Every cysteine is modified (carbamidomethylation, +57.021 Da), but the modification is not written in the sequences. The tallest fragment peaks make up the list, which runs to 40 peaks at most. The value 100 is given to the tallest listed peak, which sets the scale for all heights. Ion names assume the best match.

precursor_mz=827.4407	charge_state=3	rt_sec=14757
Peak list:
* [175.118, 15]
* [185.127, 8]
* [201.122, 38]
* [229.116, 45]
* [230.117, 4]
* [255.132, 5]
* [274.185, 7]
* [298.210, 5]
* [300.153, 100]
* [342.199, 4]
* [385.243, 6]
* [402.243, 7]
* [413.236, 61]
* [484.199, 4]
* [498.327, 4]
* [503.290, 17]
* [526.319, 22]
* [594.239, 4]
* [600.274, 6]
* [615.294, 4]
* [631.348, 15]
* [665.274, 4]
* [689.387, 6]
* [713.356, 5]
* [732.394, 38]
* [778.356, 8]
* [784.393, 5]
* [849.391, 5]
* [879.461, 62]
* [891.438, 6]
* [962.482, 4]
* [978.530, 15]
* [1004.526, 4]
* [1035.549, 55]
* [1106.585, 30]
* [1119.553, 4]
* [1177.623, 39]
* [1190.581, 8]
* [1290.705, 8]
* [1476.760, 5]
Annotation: [(175.118, "y1"), (274.185, "y2"), (402.243, "y3"), (503.290, "y4"), (631.348, "y5"), (732.394, "y6"), (879.461, "y7"), (978.530, "y8"), (1035.549, "y9"), (1106.585, "y10"), (1177.623, "y11"), (1290.705, "y12"), (1476.760, "y14"), (229.116, "b2"), (300.153, "b3"), (413.236, "b4"), (526.319, "b5"), (689.387, "b6"), (1004.526, "b9"), (1119.553, "b10"), (1190.581, "b11"), (201.122, "a2"), (385.243, "a4"), (498.327, "a5"), (185.127, "internal LA"), (298.210, "internal LAL")]
Ranked matches:
* DLALIYSEVDAIAAGVFTQTQVR, probability 0.99
Mods: none | Elemental formula: C111H178N28O36 | Precursor mass error: +1.8 ppm | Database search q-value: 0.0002 | Precursor neutral mass: 2479.300 Da | Order not fixed by the main ion series: D1-L2, S7-V9

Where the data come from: Derived from Phormidium sp. OSCR. Sample details: material: cell pellet; treatment: 13C-bicarbonate (2% 13C); setting: stirred photobioreactor, 16:8 h light:dark. The sample was digested using trypsin. These are HCD spectra acquired on Q Exactive.